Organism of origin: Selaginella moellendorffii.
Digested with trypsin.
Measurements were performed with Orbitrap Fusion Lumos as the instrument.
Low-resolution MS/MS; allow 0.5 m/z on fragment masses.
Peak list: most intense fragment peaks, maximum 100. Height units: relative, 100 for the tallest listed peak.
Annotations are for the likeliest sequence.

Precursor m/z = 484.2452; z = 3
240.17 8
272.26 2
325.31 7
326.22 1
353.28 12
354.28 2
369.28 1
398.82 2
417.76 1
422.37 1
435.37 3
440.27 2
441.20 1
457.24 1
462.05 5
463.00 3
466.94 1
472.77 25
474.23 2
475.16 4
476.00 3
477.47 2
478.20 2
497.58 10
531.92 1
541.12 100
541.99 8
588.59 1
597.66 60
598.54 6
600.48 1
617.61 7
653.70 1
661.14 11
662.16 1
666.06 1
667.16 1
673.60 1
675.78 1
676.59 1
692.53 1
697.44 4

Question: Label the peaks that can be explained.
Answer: 462.05 is y8 2+; 497.58 is y9 2+; 541.12 is y10 2+; 597.66 is y11 2+; 661.14 is y12 2+; 240.17 is b2-H2O; 353.28 is b3-H2O; 440.27 is b4-H2O; 354.28 is b3-H2O isotope

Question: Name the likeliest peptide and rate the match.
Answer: EQISAM[+15.9949]VASENKK
Est. probability: 0.99

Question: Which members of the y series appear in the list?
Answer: y8, y9, y10, y11 and y12.